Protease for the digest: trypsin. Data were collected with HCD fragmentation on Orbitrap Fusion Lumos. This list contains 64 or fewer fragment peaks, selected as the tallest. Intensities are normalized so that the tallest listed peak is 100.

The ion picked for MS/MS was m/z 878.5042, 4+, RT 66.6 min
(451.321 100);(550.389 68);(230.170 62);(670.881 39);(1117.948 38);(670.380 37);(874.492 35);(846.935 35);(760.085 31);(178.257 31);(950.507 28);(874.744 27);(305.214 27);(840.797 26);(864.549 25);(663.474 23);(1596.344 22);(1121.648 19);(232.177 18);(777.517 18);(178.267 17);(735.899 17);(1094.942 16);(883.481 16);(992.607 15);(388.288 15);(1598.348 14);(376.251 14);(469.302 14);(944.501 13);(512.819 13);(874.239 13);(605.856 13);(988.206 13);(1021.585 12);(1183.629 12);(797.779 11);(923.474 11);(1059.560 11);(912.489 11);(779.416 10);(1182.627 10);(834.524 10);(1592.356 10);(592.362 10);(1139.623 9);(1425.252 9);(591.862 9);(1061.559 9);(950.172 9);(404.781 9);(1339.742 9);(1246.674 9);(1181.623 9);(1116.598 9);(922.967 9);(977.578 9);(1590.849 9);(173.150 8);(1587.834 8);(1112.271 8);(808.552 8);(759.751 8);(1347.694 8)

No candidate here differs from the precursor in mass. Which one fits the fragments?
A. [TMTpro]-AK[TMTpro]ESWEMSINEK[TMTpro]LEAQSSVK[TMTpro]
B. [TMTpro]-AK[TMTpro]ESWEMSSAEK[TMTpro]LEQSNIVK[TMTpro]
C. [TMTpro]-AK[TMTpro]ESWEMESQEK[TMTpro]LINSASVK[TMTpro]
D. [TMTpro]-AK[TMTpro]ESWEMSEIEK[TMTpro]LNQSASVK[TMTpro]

[TMTpro]-AK[TMTpro]ESWEMSSAEK[TMTpro]LEQSNIVK[TMTpro], choice B.

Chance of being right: 90%
Fragment ions:
cleaved tag: 305.214
b1: 376.251
b2 2+: 404.781
y1: 451.321
b3 2+: 469.302
b4 2+: 512.819
y2: 550.389
b5 2+: 605.856
y3: 663.474
b6 2+: 670.380
b6 2+ M+1: 670.881
b7 2+: 735.899
b12 3+: 759.751
y4: 777.517
b8 2+: 779.416
b2: 808.552
y5: 864.549
precursor-NH3 4+: 874.239
precursor-NH3 4+ M+1: 874.492
precursor-NH3 4+ M+2: 874.744
b11 2+: 922.967
b11 2+ M+1: 923.474
b17 3+: 950.172
b17 3+ M+1: 950.507
y12 2+: 977.578
y6: 992.607
y7: 1121.648
b6: 1339.742